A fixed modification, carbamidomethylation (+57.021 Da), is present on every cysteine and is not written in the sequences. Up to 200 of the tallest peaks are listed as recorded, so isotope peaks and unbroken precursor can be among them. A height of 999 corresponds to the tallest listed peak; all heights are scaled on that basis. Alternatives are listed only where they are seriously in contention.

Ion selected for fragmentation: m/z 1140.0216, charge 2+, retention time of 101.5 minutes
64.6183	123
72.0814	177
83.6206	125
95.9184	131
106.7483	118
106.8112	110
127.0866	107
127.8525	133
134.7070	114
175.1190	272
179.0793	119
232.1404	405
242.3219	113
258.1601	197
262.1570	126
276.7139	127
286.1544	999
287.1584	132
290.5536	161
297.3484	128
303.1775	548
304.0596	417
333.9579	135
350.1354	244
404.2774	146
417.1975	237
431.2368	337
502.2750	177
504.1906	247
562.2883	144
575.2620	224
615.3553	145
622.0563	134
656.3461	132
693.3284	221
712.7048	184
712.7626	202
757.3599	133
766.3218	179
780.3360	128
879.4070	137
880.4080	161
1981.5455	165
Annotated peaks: 175.1190 (y1), 232.1404 (y2), 303.1775 (y3), 431.2368 (y4), 502.2750 (y5), 615.3553 (y6), 757.3599 (y15^2), 286.1544 (b2), 417.1975 (b3), 766.3218 (b6), 879.4070 (b7), 258.1601 (a2), 350.1354 (internal GEY), 504.1906 (internal WMGE), 72.0814 (imm. V), 287.1584 (b2 iso1)
Best hit: VWMGEYLPEDTDGGNLAQAGR
Posterior probability: 0.99
Alternatives: n/a
Formula: C98H147N27O34S
Calculated monoisotopic mass: 2278.0324 Da
Intensity explained: 53%
Stretches of unproven order: V1-W2, G4-Y6, P8-N15

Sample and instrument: The biological material was derived from Cryptococcus neoformans VNI. Sample conditions: strain: clinical isolate 2807 (VNI); material: cytoplasmic protein extract of yeast cells; medium: minimal medium. The digesting enzyme was trypsin. The data come from Q Exactive HF.